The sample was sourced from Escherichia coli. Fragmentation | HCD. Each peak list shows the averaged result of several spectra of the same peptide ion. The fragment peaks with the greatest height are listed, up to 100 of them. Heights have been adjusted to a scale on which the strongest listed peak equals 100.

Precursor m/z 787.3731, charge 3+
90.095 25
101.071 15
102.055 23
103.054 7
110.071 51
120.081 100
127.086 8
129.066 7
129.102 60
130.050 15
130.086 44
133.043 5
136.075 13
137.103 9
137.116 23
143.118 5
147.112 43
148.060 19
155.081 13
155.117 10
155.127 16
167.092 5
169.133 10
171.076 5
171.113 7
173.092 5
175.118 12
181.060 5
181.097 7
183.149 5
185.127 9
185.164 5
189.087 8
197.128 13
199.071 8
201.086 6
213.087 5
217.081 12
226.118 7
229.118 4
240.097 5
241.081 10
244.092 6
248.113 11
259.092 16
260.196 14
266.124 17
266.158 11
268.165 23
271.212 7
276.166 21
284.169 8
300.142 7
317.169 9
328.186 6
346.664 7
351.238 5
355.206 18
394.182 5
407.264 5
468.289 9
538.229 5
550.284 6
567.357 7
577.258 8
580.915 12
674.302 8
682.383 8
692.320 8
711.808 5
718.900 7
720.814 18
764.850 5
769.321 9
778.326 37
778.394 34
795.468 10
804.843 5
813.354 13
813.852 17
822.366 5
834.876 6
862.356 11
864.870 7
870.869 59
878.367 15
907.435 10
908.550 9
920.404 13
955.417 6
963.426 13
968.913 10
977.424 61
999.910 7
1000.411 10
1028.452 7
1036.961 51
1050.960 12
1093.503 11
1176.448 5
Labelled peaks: y(1)+ +K (147.112); y(2)+ +L (260.196); y(3)+ +F (407.264); b(2)+ +GA (129.066); b(3)+ +H (266.124); b(4)+ +Q (394.182); b(5)+ +R (550.284); b(7)+ +LD (778.394); b(8)+ +E (907.435); b(14)++ (813.354); b(15)++ +D (870.869); b(16)++ +V (920.404); b(17)++ +N (977.424); b(18)++ +F (1050.960); y(1)-H2O+ (129.102); y(1)-NH3+ (130.086); b(3)-H2O+ (248.113); b(14)-NH3++ (804.843); b(15)-NH3++ (862.356); b(17)-NH3++ (968.913); a(2)+ (101.071); imm. E (102.055); imm. H (110.071); imm. F (120.081); imm. C(cam) (133.043); b(14)++ M+1 (813.852)
Match: GAHQRLDEGC[Carbamidomethyl]TERDDVNFLK
Match probability: 99%
Runners-up: none
Chemical formula: C97H154N32O35S | Calculated mass: 2359.0975 Da | Matched intensity: 46% | Bonds covered: 12 of 19 | Source protein: Fumarate reductase flavoprotein subunit (frdA, P00363) | Position in protein: 531-550